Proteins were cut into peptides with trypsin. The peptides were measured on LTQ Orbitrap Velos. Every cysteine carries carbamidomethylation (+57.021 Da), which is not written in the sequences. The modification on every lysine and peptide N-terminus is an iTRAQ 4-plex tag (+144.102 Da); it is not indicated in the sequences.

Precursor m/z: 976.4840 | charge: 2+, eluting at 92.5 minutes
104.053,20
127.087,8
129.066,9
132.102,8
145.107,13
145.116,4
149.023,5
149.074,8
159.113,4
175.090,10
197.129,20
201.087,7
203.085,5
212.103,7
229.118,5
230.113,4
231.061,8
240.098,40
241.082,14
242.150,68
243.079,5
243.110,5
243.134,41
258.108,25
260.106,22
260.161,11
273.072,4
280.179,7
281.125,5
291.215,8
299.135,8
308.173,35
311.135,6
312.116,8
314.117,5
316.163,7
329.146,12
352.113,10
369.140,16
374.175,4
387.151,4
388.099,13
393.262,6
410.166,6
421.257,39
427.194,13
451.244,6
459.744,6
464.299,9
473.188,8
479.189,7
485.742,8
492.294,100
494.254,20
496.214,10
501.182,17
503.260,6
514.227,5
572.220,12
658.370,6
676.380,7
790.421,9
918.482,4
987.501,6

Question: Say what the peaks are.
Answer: 132.102 y1, 260.161 y2, 308.173 b1, 421.257 b2, 492.294 b3, 676.380 b5, 790.421 b6, 918.482 b7, 242.150 y2-H2O, 243.134 y2-NH3, 374.175 y3-NH3, 658.370 b5-H2O, 987.501 b8-H2O, 280.179 a1, 393.262 a2, 464.299 a3, 281.125 int. PSN-H2O, 299.135 int. PSN, 311.135 int. QEA-H2O, 329.146 int. QEA, 369.140 int. EQE-H2O, 387.151 int. EQE, 427.194 int. PSNQ, 514.227 int. PSNQS, 104.053 imm. M

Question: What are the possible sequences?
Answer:
1) YLAPSNQSVEQEAMQL | very high, 99%

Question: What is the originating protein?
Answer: GPN-loop GTPase 2 (GPN2, Q9H9Y4), residues 295 to 310.

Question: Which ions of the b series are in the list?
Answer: b1, b2, b3, b5, b6 and b7.

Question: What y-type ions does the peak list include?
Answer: y1 and y2.

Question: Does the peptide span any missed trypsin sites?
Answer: No missed cleavages.